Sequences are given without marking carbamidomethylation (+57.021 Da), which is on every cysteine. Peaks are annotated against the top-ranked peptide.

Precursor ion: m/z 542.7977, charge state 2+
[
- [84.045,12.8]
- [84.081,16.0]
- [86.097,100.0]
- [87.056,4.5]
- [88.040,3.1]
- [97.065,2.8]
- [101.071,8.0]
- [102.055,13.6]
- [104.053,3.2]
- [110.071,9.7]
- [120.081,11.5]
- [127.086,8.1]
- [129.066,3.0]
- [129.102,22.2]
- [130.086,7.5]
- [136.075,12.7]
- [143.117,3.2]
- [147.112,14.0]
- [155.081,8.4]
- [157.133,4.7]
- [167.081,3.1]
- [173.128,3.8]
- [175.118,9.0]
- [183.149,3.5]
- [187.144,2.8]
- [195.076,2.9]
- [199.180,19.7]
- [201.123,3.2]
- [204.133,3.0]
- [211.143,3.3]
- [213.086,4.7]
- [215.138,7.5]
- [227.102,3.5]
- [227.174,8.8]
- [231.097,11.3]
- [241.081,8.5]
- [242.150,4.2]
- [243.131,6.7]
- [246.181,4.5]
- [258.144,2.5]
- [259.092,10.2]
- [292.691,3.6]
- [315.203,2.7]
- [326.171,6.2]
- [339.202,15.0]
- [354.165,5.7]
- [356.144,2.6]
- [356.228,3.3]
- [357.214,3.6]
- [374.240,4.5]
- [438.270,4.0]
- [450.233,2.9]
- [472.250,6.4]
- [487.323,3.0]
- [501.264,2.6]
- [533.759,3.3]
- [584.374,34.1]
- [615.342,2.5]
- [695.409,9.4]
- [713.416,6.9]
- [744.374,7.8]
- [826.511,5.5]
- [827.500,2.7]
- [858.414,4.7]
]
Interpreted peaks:
imm(E-H2O) 84.045
imm(K-NH3) 84.081
imm(L/I) 86.097
imm(Q) 101.071
a1 102.055
y1-H2O 129.102
y1-NH3 130.086
y1 147.112
internal PL-CO 183.149
internal PL 211.143
internal EI-CO 215.138
internal EP 227.102
a2 231.097
b2-H2O 241.081
internal LQ 242.150
internal EI 243.131
y2 246.181
b2 259.092
y5++ 292.691
internal PLQ 339.202
b3-H2O 354.165
y3-H2O 356.228
y6++ 357.214
y3 374.240
internal PLQV 438.270
y4 487.323
y5 584.374
y6-H2O 695.409
y6 713.416
What it could be: {"EEIEPLQVK": "99%"}
Modifications: none | Monoisotopic mass: 1083.5812 Da | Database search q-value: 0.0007 | Protein: Dystonin (Dst, Q91ZU6) | Taxon: Mus musculus | Precursor neutral mass: 1083.581 Da | Order not shown by the fragments: none

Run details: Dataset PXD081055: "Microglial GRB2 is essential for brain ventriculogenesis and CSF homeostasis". This sample is of Mus musculus origin. The sample: material: whole brain; genotype: microglia-specific Grb2 knockout (Cx3cr1-Cre Grb2 fl/fl); health: hydrocephalus. The digestion used trypsin. Instrument and fragmentation method: Q Exactive Plus, HCD.